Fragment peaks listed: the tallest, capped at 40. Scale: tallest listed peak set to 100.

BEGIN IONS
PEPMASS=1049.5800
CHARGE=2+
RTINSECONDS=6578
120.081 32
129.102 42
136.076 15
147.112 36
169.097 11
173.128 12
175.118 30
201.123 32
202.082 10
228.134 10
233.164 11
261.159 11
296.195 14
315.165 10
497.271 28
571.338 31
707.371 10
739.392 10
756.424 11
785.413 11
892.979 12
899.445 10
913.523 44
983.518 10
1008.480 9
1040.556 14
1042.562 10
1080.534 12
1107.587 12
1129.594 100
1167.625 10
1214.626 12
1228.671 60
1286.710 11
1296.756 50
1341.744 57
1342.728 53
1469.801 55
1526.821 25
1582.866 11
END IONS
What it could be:
  LSLNSLQLVSEWRPVVEK with an M+1 precursor (prob. 0.85)
PTMs: none | Elemental formula: C95H157N25O28 | Calculated mass: 2096.1630 Da | Intensity explained: 65% | Bonds covered: 9 of 17 | Protein match: tRNA (32-2'-O)-methyltransferase regulator THADA (THADA, Q6YHU6) | Location: 934-951 | Protein's organism: Homo sapiens | Stretches of unproven order: L1-S2, L3-L6, W12-R13, P14-E17
Interpreted peaks:
ion	m/z
y1-H2O	129.102
y1	147.112
a2	173.128
b2	201.123
internal NS	202.082
internal LN	228.134
b3-H2O	296.195
internal SLN	315.165
b5-H2O	497.271
y5	571.338
b7-NH3	739.392
b7	756.424
y7	913.523
parent-NH3++	1040.556
y8	1042.562
y9	1129.594
b11-NH3	1167.625
y10	1228.671
y11	1341.744
y12	1469.801
b13	1526.821

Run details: The sample originates from Homo sapiens. Conditions of this sample: run type: fraction series; strain: HEK293; material: cells; dose: 1 mg peptide; fraction: 04. Digestion: trypsin. MS2 fragmentation method: HCD.